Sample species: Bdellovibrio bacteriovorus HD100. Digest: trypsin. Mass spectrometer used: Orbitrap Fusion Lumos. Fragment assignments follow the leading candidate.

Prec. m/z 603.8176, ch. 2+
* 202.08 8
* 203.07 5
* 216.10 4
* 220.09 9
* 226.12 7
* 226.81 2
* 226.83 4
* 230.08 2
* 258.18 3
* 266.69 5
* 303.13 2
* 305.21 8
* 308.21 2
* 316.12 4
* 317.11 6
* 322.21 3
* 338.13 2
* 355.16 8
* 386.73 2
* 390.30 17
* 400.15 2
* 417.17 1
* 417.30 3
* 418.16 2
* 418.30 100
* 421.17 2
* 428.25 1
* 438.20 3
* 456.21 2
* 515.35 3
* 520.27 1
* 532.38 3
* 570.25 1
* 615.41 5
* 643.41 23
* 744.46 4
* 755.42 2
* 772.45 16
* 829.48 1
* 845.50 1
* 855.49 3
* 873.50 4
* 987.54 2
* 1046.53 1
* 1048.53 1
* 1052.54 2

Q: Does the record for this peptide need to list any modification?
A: Yes - a TMTpro tag on the N-terminus.

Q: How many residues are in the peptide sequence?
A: The peptide is 8 residues long.

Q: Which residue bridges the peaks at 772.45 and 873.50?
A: The gap is 101.05, which matches threonine (T), residue mass 101.05.

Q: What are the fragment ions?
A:
| m/z | ion |
|---|---|
| 202.08 | y2-H2O |
| 203.07 | y2-NH3 |
| 216.10 | int(TN) |
| 220.09 | y2 |
| 226.12 | int(PQ) |
| 303.13 | int(TNS) |
| 305.21 | tag ion |
| 316.12 | y3-H2O |
| 317.11 | y3-NH3 |
| 355.16 | int(PQE) |
| 390.30 | a1 |
| 417.17 | y4-H2O |
| 418.16 | y4-NH3 |
| 418.30 | b1 |
| 456.21 | int(PQET) |
| 515.35 | b2 |
| 570.25 | int(PQETN) |
| 615.41 | a3 |
| 643.41 | b3 |
| 744.46 | a4 |
| 755.42 | b4-NH3 |
| 772.45 | b4 |
| 845.50 | a5 |
| 855.49 | b5-H2O |
| 873.50 | b5 |
| 987.54 | b6 |

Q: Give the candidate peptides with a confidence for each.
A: [TMTpro]-LPQETNSN
Certainty: 99%

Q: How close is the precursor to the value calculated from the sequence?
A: Theory gives m/z 603.8179; the error is then -0.5 ppm.

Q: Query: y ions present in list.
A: y2.

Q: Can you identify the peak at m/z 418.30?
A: m/z 418.30 is due to b1, that is, the first residue (L), charge 1+.